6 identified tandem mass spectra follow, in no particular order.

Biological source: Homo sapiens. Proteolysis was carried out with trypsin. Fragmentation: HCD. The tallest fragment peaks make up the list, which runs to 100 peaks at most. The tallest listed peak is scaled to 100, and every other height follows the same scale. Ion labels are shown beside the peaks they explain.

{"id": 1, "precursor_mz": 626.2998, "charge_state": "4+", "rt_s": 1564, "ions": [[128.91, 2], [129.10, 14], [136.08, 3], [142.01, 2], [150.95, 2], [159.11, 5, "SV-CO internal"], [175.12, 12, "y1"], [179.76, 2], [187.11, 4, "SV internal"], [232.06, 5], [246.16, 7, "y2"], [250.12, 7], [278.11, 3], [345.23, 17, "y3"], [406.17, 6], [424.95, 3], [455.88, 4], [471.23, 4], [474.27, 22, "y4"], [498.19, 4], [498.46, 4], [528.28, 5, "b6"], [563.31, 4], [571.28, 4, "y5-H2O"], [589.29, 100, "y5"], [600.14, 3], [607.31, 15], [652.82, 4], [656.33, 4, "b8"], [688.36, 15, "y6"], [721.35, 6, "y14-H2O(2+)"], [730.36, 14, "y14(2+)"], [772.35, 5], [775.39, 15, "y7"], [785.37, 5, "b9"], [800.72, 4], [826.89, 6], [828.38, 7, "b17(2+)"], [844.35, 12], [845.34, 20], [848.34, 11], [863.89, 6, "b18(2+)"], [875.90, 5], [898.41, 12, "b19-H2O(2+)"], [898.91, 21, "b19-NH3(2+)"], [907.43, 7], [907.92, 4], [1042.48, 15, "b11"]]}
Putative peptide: SKGPSAAGEQEPDKESGASVDEVAR at M+1
Probability: 90%
Share of listed intensity explained: 64% | Bonds covered: 12 of 24 | From protein: Methionine aminopeptidase 2 (METAP2, P50579) | Location: 45-69

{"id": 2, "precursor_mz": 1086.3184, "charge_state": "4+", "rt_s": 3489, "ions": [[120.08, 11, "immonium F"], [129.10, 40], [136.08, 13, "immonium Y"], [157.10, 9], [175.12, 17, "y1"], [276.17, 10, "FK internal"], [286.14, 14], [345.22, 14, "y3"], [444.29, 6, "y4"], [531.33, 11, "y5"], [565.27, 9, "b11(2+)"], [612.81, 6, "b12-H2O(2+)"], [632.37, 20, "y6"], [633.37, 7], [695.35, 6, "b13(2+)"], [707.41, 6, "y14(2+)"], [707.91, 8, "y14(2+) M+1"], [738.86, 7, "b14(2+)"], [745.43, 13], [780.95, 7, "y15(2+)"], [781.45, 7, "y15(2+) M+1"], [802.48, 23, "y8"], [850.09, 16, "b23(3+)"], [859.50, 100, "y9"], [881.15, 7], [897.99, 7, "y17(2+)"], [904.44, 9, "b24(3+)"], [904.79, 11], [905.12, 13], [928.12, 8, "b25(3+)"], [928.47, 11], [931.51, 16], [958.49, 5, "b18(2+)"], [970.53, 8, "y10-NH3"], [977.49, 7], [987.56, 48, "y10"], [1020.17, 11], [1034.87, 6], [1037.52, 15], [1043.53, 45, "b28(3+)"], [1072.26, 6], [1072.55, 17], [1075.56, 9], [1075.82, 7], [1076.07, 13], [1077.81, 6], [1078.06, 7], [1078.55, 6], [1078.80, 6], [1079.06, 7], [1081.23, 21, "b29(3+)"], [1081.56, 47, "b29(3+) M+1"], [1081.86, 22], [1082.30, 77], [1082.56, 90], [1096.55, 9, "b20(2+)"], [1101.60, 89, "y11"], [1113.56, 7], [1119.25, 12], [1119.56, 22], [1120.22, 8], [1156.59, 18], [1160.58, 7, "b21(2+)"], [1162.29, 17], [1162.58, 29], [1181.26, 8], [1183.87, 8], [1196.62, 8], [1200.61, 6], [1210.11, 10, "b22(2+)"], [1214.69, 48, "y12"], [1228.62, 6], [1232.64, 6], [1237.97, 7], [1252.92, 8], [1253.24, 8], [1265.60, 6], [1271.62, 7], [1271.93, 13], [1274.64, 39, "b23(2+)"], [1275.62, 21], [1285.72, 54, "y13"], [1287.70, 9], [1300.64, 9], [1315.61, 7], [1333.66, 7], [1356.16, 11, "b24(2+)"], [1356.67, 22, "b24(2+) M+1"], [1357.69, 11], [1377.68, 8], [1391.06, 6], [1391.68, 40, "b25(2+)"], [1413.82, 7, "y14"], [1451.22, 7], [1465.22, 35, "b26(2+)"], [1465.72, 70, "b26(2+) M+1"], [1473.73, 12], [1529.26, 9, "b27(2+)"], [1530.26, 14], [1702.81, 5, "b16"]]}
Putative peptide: GSSAGFDRHITIFSPEGRLYQVEYAFKAINQGGLTSVAVR
Probability: 99%
Share of listed intensity explained: 55% | Bonds covered: 23 of 39 | From protein: Proteasome subunit alpha type-6 (PSMA6, P60900) | Location: 4-43

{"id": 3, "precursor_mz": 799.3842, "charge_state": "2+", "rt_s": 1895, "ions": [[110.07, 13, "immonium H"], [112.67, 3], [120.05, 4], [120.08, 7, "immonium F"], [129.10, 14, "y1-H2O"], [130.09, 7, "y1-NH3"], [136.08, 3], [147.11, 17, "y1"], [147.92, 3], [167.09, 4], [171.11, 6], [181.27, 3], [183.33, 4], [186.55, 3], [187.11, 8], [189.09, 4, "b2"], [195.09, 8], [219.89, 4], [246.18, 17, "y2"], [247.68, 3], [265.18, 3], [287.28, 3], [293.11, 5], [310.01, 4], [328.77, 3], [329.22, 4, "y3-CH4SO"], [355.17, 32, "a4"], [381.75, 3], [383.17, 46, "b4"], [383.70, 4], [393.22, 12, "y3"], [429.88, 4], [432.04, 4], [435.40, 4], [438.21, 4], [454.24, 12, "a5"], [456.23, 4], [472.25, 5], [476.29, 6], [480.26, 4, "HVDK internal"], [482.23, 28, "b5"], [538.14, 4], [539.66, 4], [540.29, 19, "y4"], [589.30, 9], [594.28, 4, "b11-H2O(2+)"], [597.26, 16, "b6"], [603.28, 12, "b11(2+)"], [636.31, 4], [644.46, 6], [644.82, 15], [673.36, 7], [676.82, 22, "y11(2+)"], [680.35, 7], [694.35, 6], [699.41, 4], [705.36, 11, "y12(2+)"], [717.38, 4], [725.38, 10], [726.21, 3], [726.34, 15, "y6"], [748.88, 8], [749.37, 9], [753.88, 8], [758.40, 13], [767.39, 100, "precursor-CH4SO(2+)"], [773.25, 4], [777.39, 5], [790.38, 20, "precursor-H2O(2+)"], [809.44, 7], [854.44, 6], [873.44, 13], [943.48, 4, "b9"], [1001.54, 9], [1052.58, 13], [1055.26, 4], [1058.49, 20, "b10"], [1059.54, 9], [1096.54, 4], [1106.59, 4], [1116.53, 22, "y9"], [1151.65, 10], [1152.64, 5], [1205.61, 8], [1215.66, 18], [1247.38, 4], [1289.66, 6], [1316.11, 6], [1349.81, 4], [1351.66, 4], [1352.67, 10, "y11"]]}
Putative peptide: TSGHVDKFADFM(+15.99)VK
Probability: 98%
Share of listed intensity explained: 57% | Bonds covered: 11 of 13 | From protein: Glycine--tRNA ligase (GARS1, P41250) | Location: 191-204

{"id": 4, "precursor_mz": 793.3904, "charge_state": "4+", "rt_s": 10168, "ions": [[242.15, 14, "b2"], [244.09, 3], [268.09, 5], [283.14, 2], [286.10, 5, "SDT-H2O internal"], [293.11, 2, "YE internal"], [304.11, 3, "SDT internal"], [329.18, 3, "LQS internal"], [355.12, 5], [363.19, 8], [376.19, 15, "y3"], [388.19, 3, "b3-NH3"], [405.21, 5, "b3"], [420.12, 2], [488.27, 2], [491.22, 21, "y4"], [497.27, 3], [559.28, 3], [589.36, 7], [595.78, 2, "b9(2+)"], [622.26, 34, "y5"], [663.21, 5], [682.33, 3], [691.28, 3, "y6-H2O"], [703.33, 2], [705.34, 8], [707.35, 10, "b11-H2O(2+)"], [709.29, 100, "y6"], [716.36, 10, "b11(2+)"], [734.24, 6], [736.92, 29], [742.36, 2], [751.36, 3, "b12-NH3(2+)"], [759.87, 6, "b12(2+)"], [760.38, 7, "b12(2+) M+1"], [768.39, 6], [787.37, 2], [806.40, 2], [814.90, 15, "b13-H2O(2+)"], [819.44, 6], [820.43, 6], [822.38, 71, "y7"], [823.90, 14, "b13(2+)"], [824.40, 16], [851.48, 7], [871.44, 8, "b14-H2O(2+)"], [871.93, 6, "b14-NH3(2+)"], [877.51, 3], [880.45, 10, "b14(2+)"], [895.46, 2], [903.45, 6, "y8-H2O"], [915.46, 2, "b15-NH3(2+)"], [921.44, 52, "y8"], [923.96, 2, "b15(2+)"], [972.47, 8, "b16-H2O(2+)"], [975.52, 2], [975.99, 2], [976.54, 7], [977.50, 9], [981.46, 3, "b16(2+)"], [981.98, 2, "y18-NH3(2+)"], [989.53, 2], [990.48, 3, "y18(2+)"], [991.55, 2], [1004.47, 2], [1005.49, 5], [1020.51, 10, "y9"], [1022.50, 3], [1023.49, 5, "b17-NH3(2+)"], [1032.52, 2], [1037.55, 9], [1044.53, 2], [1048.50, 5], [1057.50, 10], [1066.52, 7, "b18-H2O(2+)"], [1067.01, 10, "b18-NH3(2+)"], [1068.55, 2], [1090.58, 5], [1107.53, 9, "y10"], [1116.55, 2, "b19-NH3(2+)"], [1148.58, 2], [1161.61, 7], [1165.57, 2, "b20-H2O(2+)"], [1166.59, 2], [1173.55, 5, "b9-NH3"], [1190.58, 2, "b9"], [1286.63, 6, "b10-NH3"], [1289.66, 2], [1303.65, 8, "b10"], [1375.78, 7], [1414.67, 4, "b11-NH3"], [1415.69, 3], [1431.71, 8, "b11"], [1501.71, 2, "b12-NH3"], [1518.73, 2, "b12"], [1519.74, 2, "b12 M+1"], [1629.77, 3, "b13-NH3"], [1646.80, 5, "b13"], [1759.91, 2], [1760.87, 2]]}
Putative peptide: QLYEEEIRELQSQISDTSVVLSMDNSR at M+1
Probability: 90%
Share of listed intensity explained: 69% | Bonds covered: 18 of 26 | From protein: Keratin, type II cytoskeletal 8 (KRT8, P05787) | Location: 226-252

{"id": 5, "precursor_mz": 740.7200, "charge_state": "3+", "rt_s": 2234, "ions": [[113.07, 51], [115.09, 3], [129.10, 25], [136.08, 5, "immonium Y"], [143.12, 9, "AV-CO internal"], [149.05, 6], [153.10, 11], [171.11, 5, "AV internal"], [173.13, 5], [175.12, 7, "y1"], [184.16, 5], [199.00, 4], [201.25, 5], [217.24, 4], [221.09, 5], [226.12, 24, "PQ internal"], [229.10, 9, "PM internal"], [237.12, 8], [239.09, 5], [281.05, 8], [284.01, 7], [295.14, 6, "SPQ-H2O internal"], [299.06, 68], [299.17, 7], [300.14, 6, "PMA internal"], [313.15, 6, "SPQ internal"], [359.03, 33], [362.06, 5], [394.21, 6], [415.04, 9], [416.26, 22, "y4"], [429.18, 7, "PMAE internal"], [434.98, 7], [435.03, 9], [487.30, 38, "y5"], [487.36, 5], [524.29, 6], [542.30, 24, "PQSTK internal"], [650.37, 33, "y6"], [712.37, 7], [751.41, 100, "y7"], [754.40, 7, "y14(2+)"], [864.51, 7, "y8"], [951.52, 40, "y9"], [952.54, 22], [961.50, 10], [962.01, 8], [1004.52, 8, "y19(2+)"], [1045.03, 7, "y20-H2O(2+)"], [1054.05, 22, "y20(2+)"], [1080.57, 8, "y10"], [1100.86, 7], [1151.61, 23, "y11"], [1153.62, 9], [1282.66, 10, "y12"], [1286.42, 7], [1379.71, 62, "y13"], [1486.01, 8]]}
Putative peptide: (+42.01)-AVSPQSTKPMAESITYAAVAR
Probability: 99%
Share of listed intensity explained: 56% | Bonds covered: 14 of 20 | From protein: Leukocyte-associated immunoglobulin-like receptor 1 (LAIR1, Q6GTX8) | Location: 266-286

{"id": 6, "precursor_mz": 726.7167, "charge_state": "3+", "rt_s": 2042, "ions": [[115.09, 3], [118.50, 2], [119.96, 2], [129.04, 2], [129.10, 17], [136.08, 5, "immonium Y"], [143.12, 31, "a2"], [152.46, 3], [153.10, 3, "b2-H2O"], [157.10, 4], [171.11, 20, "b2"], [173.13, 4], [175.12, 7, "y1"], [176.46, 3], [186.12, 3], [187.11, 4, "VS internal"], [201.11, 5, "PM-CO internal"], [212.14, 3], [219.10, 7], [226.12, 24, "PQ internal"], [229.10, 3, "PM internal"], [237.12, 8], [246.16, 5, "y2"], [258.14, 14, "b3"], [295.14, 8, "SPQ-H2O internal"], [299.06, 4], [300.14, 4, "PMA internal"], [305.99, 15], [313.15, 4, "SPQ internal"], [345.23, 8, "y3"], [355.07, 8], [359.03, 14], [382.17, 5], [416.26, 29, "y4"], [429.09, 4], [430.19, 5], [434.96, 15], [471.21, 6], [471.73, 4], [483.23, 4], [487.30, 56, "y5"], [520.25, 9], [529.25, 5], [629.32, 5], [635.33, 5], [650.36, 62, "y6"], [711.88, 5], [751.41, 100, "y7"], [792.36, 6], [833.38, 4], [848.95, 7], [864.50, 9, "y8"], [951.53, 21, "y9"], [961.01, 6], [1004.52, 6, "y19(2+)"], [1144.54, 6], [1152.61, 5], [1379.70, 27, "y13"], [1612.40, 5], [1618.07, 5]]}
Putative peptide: AVSPQSTKPMAESITYAAVAR
Probability: 99%
Share of listed intensity explained: 67% | Bonds covered: 12 of 20 | From protein: Leukocyte-associated immunoglobulin-like receptor 1 (LAIR1, Q6GTX8) | Location: 266-286